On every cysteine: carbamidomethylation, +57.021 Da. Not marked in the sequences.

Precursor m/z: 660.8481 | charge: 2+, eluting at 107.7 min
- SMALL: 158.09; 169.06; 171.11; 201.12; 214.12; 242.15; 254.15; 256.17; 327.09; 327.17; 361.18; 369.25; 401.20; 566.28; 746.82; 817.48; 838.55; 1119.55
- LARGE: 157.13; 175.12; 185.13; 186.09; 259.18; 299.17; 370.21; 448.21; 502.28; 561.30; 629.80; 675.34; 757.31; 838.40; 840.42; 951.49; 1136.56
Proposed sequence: AIGQIYNISGER
Confidence in the match: very strong
PTMs: none
Intensity explained: 78%
Bond coverage: 9 of 11
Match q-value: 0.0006
Order not fixed by the main ion series: A1-I2, G10-E11
Peak annotations: 157.13 -> a2; 158.09 -> y1-NH3; 171.11 -> int(IG); 175.12 -> y1; 185.13 -> b2; 186.09 -> int(GQ); 201.12 -> int(IS); 242.15 -> b3; 299.17 -> int(IGQ); 361.18 -> y3; 370.21 -> b4; 448.21 -> y4; 561.30 -> y5; 675.34 -> y6; 838.40 -> y7; 951.49 -> y8; 1119.55 -> y10-NH3; 1136.56 -> y10

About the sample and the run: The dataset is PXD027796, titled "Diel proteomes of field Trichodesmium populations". Recorded for this sample: organism: Trichodesmium; material: colonies of mixed morphology; setting: open ocean surface, subtropical Atlantic; extract: SDS protein extract, tryptic digest. The sample was digested using trypsin. The data come from Q Exactive HF.